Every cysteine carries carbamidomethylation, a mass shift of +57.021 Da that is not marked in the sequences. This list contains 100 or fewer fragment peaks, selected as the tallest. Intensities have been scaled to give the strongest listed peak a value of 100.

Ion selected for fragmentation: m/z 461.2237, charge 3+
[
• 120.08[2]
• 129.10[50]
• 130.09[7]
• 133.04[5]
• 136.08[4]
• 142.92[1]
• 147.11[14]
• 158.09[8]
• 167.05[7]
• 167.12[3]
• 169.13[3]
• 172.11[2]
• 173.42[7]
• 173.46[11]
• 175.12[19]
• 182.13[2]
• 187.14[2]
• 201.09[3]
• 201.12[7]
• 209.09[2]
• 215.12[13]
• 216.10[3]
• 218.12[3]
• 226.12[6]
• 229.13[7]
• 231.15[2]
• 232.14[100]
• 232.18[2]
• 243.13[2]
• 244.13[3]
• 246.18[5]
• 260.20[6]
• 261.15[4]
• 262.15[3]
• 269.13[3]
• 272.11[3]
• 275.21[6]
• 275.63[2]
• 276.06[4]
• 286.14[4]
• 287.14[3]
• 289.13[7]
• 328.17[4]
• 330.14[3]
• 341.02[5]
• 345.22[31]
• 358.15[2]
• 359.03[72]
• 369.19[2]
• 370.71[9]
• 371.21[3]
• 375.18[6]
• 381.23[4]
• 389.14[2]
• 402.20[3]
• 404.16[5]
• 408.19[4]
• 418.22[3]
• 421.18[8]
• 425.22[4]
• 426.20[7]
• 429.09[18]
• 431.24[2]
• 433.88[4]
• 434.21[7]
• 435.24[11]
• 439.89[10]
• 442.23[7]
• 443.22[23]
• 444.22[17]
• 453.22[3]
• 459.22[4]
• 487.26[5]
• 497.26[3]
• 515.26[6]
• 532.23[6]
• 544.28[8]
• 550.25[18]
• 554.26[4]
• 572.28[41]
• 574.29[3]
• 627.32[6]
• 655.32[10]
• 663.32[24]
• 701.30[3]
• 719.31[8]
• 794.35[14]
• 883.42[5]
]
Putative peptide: ERTGAGM[+15.9949]LDCKK - confident, 99%
Modified residues: oxidation on M7
Monoisotopic mass: 1380.6490 Da
Matched intensity: 29%
Bonds covered: 7 of 11
From protein: Elongation factor Ts (tsf, Q8R600)
Position in protein: 14-25
Fragment assignments: y1-H2O (129.10), b6 (572.28), b4 (444.22), y1 (147.11), y3 (435.24), p-CH4SO+++ (439.89), b7-CH4SO (655.32), a6 (544.28), b7 (719.31), y7++ (434.21), y1-NH3 (130.09), b5 (515.26), y2 (275.21), imm. C(cam) (133.04), a5 (487.26), b9-CH4SO (883.42), b8-NH3++ (408.19), b6-H2O (554.26), b2-NH3 (269.13), y7-CH4SO++ (402.20), y3++ (218.12), b7-H2O (701.30), y3-NH3 (418.22), b3-H2O (369.19)

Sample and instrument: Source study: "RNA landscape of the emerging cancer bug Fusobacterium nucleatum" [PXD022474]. Derived from Fusobacterium nucleatum subsp. nucleatum ATCC 23726. Recorded for this sample: strain: ATCC 23726. The proteins had been digested by trypsin. Instrument used: Orbitrap Fusion. Fragmentation used: HCD.